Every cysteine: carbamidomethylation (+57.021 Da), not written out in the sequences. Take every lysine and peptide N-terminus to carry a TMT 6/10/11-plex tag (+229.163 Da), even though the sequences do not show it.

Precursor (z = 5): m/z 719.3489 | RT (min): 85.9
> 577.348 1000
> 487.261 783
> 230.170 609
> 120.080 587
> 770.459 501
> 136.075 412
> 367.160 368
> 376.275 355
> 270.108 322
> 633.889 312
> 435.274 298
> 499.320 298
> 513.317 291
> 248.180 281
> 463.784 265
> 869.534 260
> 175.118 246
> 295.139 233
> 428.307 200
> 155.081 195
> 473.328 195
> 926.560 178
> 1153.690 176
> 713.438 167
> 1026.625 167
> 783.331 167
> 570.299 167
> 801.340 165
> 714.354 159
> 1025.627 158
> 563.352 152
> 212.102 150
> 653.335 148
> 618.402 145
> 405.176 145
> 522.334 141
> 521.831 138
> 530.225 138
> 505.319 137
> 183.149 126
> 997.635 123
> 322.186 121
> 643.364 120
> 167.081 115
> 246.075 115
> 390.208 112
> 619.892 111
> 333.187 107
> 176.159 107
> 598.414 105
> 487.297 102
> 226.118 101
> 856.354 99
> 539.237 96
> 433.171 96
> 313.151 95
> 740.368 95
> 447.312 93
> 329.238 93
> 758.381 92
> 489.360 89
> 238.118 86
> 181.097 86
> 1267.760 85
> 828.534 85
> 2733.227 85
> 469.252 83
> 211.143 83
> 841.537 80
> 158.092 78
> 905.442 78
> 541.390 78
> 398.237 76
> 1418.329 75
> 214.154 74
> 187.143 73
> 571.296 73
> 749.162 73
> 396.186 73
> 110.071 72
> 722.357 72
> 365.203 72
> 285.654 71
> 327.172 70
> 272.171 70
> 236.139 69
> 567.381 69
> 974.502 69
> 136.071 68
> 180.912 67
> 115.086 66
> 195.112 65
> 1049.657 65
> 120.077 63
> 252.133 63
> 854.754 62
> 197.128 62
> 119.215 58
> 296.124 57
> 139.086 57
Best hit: RVVLGDGVQLPPGDYSTT[Phospho]PGGTLFSTT[Phospho]PGGTR (confidence 30%) / RVVLGDGVQLPPGDY[Phospho]STTPGGTLFSTT[Phospho]PGGTR (confidence 20%) / RVVLGDGVQLPPGDYS[Phospho]TTPGGTLFSTT[Phospho]PGGTR (confidence 15%) / RVVLGDGVQLPPGDYSTTPGGT[Phospho]LFSTT[Phospho]PGGTR (confidence 10%) / another sequence or form (confidence 25%)
The peaks do not settle the modification site.
Neutral mass: 3591.708 Da
Peak annotations under the best match:
175.118: y1
333.187: y3
390.208: y4
487.261: y5
856.354: y8
869.534: b6
435.274: b6^2
926.560: b7
463.784: b7^2
1025.627: b8
513.317: b8^2
1153.690: b9
577.348: b9^2
633.889: b10^2
158.092: y1-17
469.252: y5-18
570.299: y6-98
285.654: y6-98^2
758.381: y8-98
905.442: y9-98
567.381: b3-17
997.635: a8
212.102: PGG internal
252.133: PPG internal
270.108: PGD internal
313.151: PGGT internal
367.160: PPGD internal
398.237: GVQL internal
433.171: PGDY internal
530.225: PPGDY internal
120.080: imm. F
136.075: imm. Y
230.170: tag ion
1026.625: b8 13C

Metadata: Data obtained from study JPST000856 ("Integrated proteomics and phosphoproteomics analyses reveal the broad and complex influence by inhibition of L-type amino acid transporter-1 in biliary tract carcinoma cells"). The analysed material came from Homo sapiens. Sample conditions: strain: KKU-213; material: biliary tract cancer cells; extract: IMAC phosphopeptide enrichment. Digested with trypsin. Spectra were acquired on Q Exactive.